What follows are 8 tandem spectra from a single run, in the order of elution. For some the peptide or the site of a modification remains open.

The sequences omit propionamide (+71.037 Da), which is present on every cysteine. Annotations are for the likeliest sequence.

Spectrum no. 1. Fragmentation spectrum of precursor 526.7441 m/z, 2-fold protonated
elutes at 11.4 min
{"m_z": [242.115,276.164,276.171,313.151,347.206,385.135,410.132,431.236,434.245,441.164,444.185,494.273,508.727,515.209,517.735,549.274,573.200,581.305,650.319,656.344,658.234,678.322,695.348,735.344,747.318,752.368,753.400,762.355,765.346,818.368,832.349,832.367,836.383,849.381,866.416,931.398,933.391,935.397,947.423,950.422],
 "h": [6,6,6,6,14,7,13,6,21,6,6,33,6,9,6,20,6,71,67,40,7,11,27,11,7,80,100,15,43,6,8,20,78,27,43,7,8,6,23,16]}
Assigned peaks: y2 276.16 | y3 347.21 | y4 494.27 | y5 581.31 | y6 695.35 | y7 752.37 | y8 866.42 | y6-17 678.32 | y7-17 735.34 | y8-17 849.38 | parent-18^2 517.74
What it could be: {"DANGNSFATR": 0.99}
PTMs: none | Precursor error: +5.1 ppm | Measured neutral mass: 1051.474 Da | Residues whose order the peaks leave open: D1-A2, T9-R10

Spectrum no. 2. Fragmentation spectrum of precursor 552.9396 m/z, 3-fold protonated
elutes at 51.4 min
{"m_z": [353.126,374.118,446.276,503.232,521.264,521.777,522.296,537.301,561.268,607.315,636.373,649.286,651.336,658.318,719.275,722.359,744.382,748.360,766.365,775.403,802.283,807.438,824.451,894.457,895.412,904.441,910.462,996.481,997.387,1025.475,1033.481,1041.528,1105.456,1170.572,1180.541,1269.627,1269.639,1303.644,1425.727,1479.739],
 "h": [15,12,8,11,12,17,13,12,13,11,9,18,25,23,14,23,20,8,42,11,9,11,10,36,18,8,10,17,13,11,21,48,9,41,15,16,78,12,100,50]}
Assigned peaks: y4 522.30 | y5 651.34 | y6 766.37 | y7 894.46 | y8 1041.53 | y8^2 521.26 | y9 1170.57 | y10 1269.64 | y12 1425.73 | y6-18 748.36 | int. DEE 374.12
What it could be: {"GCGVVEFKDEEFVK": 0.99}
PTMs: only the fixed ones | Precursor error: +6.3 ppm | Protein: Myelin expression factor 2 (MYEF2, Q9P2K5) | Measured neutral mass: 1655.797 Da | Residues whose order the peaks leave open: G1-C2, G3-V4, E11-K14

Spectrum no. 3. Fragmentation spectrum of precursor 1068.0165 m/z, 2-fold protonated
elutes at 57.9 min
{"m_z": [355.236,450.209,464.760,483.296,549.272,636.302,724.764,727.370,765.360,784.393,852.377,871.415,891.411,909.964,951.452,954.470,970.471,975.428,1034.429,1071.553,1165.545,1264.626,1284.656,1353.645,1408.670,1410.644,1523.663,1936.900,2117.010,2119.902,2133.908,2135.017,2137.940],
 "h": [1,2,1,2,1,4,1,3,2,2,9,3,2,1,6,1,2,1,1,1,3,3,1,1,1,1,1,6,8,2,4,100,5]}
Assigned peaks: y3 450.21 | y4 549.27 | y5 636.30 | y6 765.36 | y7 852.38 | y8 951.45 | y10 1165.55 | y11 1264.63 | y13 1408.67 | y14 1523.66 | y18 1936.90 | b4 355.24 | b5 483.30 | b7 727.37 | b8 784.39 | b9 871.42 | b10 970.47 | b14-17 1353.65 | parent 2135.02
What it could be: {"VVGVQEDGSVVDVSESVECK": 0.99}
PTMs: only the fixed ones | Precursor error: +4.0 ppm | Protein: Transmembrane protein 132B (TMEM132B, Q14DG7) | Measured neutral mass: 2134.018 Da | Residues whose order the peaks leave open: G3-V4, V11-D12, E18-K20

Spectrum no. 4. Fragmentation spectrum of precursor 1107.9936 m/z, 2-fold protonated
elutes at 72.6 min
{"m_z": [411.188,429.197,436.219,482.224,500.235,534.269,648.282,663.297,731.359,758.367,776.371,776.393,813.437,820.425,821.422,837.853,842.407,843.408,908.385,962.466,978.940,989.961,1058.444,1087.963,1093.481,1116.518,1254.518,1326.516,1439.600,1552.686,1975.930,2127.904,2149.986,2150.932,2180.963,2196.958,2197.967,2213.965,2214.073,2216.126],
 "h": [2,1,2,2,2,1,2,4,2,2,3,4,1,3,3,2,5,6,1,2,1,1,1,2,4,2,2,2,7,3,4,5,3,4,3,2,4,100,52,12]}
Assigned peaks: y8 908.39 | y12 1439.60 | y13 1552.69 | y17^2 978.94 | b4 429.20 | b5 500.24 | b6 663.30 | b7 776.39 | b8 962.47 | b4-18 411.19 | b5-18 482.22 | b7-18 758.37
What it could be: {"EEGLAYIWM[Oxidation]PTPDM[Oxidation]STEGR": 0.90}
PTMs: oxidation on M9 and oxidation on M14 | Precursor error: +5.3 ppm | Protein: Laforin (EPM2A, O95278) | Measured neutral mass: 2213.973 Da | Residues whose order the peaks leave open: G3-L4, M9-T11, P12-R19

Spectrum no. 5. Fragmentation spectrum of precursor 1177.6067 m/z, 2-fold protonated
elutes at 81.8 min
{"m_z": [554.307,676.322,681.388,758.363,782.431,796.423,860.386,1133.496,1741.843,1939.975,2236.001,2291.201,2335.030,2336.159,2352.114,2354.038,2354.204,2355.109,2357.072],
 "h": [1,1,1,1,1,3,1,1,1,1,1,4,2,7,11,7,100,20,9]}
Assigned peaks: y4 554.31 | b7 681.39 | b8 796.42 | parent 2354.20
What it could be: {"LPLAQSADYGTNLQTVQLFM[Oxidation]K": 0.60}
Measured neutral mass: 2353.199 Da

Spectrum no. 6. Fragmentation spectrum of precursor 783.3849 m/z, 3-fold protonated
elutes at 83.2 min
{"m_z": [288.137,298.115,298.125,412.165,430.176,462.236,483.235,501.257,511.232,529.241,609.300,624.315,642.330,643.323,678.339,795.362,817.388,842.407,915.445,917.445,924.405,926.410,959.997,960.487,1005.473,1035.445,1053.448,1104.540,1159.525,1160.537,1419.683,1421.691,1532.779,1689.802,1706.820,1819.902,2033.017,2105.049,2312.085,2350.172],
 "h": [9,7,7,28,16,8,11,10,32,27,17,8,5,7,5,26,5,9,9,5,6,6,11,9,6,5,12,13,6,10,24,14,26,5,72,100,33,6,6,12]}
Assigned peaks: y8 842.41 | y9 1005.47 | y10 1104.54 | y13 1419.68 | y14 1532.78 | y15 1706.82 | y16 1819.90 | y17^2 960.00 | y18 2033.02 | y18^3 678.34 | b3 430.18 | b4 529.24 | b5 642.33 | y15-17 1689.80 | b2-18 298.12 | b3-18 412.17 | b4-18 511.23 | b5-18 624.32 | a2 288.14
What it could be: {"EWNVICITDVVYNHTAANSK": 0.90}
PTMs: only the fixed ones | Precursor error: +2.6 ppm | Protein: Glycogen debranching enzyme (AGL, P35573) | Measured neutral mass: 2347.133 Da | Residues whose order the peaks leave open: E1-W2, T8-V10, N13-K20

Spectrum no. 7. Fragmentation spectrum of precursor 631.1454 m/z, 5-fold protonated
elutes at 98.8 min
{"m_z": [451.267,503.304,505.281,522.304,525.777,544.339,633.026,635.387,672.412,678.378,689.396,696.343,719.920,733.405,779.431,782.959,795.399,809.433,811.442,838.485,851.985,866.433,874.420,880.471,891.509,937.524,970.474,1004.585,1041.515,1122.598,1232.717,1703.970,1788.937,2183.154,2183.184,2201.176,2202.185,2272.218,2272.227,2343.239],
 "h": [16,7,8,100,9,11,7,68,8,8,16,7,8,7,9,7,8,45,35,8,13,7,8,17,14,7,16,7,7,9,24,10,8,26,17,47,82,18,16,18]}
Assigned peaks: y3 451.27 | y4 522.30 | y5 635.39 | y6 809.43 | y7 880.47 | b8 891.51 | b9 1004.59 | b14^2 782.96 | b20 2201.18 | b21 2272.22 | b22 2343.24 | y4-17 505.28 | y20-17^2 1122.60 | b20-18 2183.18 | b20 iso1 2202.19
What it could be: {"SNKPIHTIILNPHVHLVGDDAACIAYIR": 0.90}
PTMs: only the fixed ones | Precursor error: +4.6 ppm | Protein: Calcium/calmodulin-dependent protein kinase type II subunit delta (CAMK2D, Q13557) | Measured neutral mass: 3150.691 Da | Residues whose order the peaks leave open: S1-I8, L10-V14, H15-D20, Y26-R28

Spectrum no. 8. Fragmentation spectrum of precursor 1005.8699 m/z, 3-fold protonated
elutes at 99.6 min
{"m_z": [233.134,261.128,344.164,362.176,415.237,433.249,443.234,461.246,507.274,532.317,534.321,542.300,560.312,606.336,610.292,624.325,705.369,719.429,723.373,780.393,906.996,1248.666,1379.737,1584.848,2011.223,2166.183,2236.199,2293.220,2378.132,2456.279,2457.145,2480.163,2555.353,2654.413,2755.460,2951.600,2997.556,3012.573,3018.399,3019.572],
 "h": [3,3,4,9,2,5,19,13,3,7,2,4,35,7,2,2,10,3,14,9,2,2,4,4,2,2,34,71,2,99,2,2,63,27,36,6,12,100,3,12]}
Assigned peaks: y11^2 624.33 | y14 1584.85 | y20 2236.20 | y21 2293.22 | y22 2456.28 | y23 2555.35 | y24 2654.41 | y25 2755.46 | b2 261.13 | b3 362.18 | b4 461.25 | b5 560.31 | b6 723.37 | b7 780.39 | b20 2166.18 | b3-18 344.16 | b4-18 443.23 | b5-18 542.30 | b6-18 705.37 | a2 233.13 | a4 433.25 | a5 532.32
What it could be: {"M[Oxidation]ITVVYGPDLVNISHLNLVAFQEEVAK": 0.90}
PTMs: oxidation on M1 | Precursor error: +3.0 ppm | Protein: 1-phosphatidylinositol 4,5-bisphosphate phosphodiesterase beta-1 (PLCB1, Q9NQ66) | Measured neutral mass: 3014.588 Da | Residues whose order the peaks leave open: M1-I2, P8-I13, S14-L16, N17-A20, F21-K27

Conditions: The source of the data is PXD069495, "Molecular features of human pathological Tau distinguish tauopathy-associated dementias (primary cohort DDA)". Sample origin: Homo sapiens. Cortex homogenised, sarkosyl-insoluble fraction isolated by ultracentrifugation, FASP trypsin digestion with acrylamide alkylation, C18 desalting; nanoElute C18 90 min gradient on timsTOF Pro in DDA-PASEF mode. Recorded for this sample: material: cerebral cortex; clinical group: chronic traumatic encephalopathy; extract: sarkosyl-insoluble fraction. Enzyme: trypsin. The measurements were made on timsTOF Pro.